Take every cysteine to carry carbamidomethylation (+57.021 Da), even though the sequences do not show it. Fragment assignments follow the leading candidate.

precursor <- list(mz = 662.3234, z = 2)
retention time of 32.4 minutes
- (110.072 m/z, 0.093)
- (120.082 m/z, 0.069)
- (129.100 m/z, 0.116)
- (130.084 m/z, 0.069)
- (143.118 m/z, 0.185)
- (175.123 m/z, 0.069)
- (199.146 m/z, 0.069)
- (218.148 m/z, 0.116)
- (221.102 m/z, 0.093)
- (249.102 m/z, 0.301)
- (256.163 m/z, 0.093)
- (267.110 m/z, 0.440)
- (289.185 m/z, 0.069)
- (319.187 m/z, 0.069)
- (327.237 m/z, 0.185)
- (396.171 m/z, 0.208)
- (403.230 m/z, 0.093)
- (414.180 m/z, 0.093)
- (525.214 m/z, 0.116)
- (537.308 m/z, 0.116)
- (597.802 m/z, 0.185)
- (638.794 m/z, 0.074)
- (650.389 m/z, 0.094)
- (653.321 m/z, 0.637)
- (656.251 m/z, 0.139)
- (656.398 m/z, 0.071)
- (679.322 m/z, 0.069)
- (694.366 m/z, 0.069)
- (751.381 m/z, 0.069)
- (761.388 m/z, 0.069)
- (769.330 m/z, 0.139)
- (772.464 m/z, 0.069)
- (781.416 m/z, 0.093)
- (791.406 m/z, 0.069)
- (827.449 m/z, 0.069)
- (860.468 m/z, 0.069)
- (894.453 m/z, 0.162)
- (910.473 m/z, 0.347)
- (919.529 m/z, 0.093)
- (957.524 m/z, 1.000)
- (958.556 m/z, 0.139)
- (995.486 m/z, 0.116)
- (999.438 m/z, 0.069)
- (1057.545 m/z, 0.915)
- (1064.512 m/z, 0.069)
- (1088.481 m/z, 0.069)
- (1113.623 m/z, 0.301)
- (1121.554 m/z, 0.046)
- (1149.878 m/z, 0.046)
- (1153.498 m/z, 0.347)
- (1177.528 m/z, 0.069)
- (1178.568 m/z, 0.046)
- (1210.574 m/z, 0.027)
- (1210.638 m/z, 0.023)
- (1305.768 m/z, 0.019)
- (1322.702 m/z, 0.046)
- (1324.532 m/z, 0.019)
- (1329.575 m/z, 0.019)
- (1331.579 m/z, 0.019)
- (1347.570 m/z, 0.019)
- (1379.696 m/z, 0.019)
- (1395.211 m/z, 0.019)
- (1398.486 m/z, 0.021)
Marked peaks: 218.148 = y2 | 289.185 = y3 | 537.308 = y5 | 650.389 = y6 | 781.416 = y7 | 910.473 = y8 | 1057.545 = y9 | 597.802 = y10++ | 267.110 = b2 | 414.180 = b3 | 1177.528 = b10 | 130.084 = y1-NH3 | 249.102 = b2-H2O | 396.171 = b3-H2O | 525.214 = b4-H2O | 656.251 = b5-H2O | 769.330 = b6-H2O | 1088.481 = b9-H2O | 653.321 = precursor-H2O++ | 110.072 = imm H | 120.082 = imm F
Interpretation: EHFEMLFTAAK, probability 99%
Modified residues: none | Elemental formula: C61H90N14O17S | Cleavages seen: 9 of 10 | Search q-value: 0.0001 | Measured neutral mass: 1322.632 Da

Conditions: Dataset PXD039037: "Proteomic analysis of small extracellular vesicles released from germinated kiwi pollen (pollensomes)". Sample organism: Actinidia chinensis. Extracellular vesicles (pollensomes) were isolated from the medium of kiwi pollen germinated in vitro and profiled by proteomics. The aim was to characterise the vesicle proteome and its markers such as ALIX homolog. Conditions of this sample: material: extracellular vesicles from pollen; treatment: germinated pollen; medium: germination medium (10% sucrose, boric acid, calcium nitrate). Digest: trypsin. MS instrument: TripleTOF 6600.